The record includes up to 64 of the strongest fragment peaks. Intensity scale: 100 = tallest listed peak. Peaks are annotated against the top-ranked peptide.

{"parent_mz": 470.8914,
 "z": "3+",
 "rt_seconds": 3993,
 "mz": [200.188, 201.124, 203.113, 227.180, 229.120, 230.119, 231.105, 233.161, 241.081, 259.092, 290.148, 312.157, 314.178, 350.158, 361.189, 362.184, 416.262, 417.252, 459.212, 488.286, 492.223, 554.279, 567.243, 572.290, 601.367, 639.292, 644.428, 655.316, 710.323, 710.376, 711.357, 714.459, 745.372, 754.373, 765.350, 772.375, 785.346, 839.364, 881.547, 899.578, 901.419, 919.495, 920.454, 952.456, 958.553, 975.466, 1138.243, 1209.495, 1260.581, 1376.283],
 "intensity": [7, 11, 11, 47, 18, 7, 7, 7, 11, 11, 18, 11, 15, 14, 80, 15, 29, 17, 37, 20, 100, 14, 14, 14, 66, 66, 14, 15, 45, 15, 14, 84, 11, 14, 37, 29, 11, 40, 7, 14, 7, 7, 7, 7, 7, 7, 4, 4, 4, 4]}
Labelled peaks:
mz,ion
290.148,y(2)
361.189,y(3)
492.223,y(4)
639.292,y(5)
710.323,y(6)
839.364,y(7)
952.456,y(8)
655.316,y(11)++
201.124,b(2)
459.212,b(4)
572.290,b(5)
772.375,b(7)
312.157,b(3)-H2O
554.279,b(5)-H2O
754.373,b(7)-H2O
901.419,b(8)-H2O
229.120,internal VE
241.081,internal EE-H2O
259.092,internal EE
Hits:
* TVEEIEAFMADR, probability 0.99
PTMs: none; Chemical formula: C60H95N15O22S; Calculated mass: 1409.6497 Da; Backbone bonds with an ion: 9 of 11; Observed mass: 1409.652 Da

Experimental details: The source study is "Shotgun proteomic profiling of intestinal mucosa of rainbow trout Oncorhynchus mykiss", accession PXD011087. The sample under study is from Oncorhynchus mykiss. Sample conditions: material: posterior intestinal mucosa; treatment: Yersinia ruckeri biotype 2 (A7959-11) bath exposure; time: 3 days post exposure; extract: FASP tryptic digest. Proteolytic enzyme: trypsin. Spectrometer: TripleTOF 5600.